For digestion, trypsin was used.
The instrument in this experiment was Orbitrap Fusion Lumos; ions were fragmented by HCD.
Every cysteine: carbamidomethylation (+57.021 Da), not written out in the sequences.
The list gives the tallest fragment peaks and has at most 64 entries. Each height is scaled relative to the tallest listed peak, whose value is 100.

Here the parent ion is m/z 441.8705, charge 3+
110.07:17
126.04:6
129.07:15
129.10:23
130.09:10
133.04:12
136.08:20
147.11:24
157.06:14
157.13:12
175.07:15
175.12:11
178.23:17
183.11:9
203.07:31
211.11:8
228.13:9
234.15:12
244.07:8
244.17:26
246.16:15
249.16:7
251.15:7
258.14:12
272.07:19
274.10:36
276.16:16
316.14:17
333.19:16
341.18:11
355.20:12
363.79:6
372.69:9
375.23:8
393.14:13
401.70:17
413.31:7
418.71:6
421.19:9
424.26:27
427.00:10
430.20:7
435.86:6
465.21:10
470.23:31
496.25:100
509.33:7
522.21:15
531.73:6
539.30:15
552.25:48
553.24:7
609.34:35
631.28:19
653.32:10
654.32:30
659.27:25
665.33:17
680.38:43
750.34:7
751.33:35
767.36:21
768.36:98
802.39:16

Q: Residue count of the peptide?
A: 11 amino acid residues.

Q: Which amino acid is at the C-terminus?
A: Lysine, written K.

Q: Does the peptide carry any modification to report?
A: Yes, it has cyclisation to pyroglutamate on the N-terminus.

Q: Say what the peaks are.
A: y1 +K 147.11 | y2 +S 234.15 | y4 +AC 465.21 | y5 +S 552.25 | y6 +I 665.33 | y7 +H 802.39 | y7²⁺ 401.70 | y8²⁺ +H 470.23 | b2 +[Gln->pyro-Glu]-QC 272.07 | b4 +LH 522.21 | b5 +H 659.27 | b7²⁺ +IS 430.20 | y1-H2O 129.10 | y1-NH3 130.09 | b7-H2O²⁺ 421.19 | a2 244.07 | p-H2O³⁺ 435.86 | immonium H 110.07 | immonium C(cam) 133.04

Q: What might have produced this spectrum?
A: [Gln->pyro-Glu]-QCLHHISACSK
Confidence: almost certain

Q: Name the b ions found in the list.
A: b2, b4, b5 and b7.

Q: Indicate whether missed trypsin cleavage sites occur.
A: No site was missed.

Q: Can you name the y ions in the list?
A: y1, y2, y4, y5, y6, y7 and y8.

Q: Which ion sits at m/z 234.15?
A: Peak at m/z 234.15, assigned y2: the last 2 residues (SK), charge 1+.